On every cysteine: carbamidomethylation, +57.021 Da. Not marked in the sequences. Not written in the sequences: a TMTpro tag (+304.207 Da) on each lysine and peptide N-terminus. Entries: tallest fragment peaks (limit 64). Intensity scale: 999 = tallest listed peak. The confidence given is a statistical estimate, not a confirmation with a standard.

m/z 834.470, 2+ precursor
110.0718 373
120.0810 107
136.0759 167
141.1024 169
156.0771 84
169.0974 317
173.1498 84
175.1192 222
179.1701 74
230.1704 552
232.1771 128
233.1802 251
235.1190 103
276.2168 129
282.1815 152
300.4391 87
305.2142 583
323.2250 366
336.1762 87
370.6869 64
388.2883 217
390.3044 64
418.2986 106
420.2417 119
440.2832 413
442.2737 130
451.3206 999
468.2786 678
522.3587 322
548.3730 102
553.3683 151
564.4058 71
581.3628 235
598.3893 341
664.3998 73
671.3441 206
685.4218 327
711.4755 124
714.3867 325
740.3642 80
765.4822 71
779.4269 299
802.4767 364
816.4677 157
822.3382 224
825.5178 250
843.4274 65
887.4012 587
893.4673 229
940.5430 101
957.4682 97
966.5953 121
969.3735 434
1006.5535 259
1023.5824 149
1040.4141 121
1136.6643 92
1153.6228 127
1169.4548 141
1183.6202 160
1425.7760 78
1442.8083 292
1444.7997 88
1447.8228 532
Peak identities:
  451.3206 y1
  468.2786 b1
  305.2142 cleaved tag
  440.2832 a1
  802.4767 prec-CH4SO²⁺
  598.3893 y2
  779.4269 b4-CH4SO
  1006.5535 b6-CH4SO
  825.5178 y4
  581.3628 b2
  893.4673 b5-CH4SO
  136.0759 imm(Y)
  553.3683 a2
  1023.5824 y6-CH4SO
  1153.6228 b7-CH4SO
  711.4755 y3
  120.0810 imm(F)
  940.5430 y5
  957.4682 b5
  1136.6643 y7-CH4SO
  664.3998 b3-CH4SO
  843.4274 b4
First choice: YLM(ox)DNLFK
Match probability: 99%
Formula: C65[13C]14H124N12[15N]4O20S
Monoisotopic mass: 1666.9250 Da
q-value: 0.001
Precursor neutral mass: 1666.925 Da

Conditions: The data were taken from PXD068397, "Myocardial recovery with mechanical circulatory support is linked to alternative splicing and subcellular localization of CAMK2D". The analysed material came from Homo sapiens. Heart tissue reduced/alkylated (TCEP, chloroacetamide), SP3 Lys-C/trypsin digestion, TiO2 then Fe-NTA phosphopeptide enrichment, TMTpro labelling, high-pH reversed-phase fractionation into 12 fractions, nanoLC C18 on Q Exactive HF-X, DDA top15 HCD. Digestion enzyme: trypsin. What were the spectra measured on? Q Exactive HF-X. The software merged each recognised isotope cluster into one peak at charge 1.